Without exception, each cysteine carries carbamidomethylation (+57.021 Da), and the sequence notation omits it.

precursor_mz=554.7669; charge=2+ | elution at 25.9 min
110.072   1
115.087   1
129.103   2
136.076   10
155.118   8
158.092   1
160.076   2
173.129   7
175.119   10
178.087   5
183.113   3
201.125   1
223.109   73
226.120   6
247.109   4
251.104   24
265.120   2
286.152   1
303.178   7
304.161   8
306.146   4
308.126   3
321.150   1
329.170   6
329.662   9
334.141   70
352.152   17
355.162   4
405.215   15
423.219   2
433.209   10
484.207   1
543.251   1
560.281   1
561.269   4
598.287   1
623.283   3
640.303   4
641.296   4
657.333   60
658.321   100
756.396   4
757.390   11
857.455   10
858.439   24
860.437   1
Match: SYTVPQ(+0.98)EQR, 0.75 or SYTVPQEQ(+0.98)R, 0.25
The doubt is over which residue is modified.
Protein match: Transmembrane protein 184A (TMEM184A, Q6ZMB5)
Protein positions: 80-88
Protein's organism: Homo sapiens
Observed mass: 1107.519 Da
Fragment ions for the leading candidate:
110.072   1 n/a
115.087   1 n/a
129.103   2 n/a
136.076   10 immonium Y
155.118   8 n/a
158.092   1 y1-NH3
160.076   2 n/a
173.129   7 int TV-CO
175.119   10 y1
178.087   5 n/a
183.113   3 int TV-H2O
201.125   1 int TV
223.109   73 a2
226.120   6 n/a
247.109   4 int YT-H2O
251.104   24 b2
265.120   2 int YT
286.152   1 y2-NH3
303.178   7 y2
304.161   8 n/a
306.146   4 n/a
308.126   3 n/a
321.150   1 y5-NH3++
329.170   6 n/a
329.662   9 y5++
334.141   70 b3-H2O
352.152   17 b3
355.162   4 n/a
405.215   15 n/a
423.219   2 n/a
433.209   10 b4-H2O
484.207   1 int PQ(+0.98)EQ
543.251   1 y4-H2O
560.281   1 n/a
561.269   4 y4
598.287   1 n/a
623.283   3 n/a
640.303   4 y5-H2O
641.296   4 y5-NH3
657.333   60 n/a
658.321   100 y5
756.396   4 n/a
757.390   11 y6
857.455   10 n/a
858.439   24 y7
860.437   1 n/a

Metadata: The sample was taken from Homo sapiens. Protease: trypsin. MS2 fragmentation method: HCD.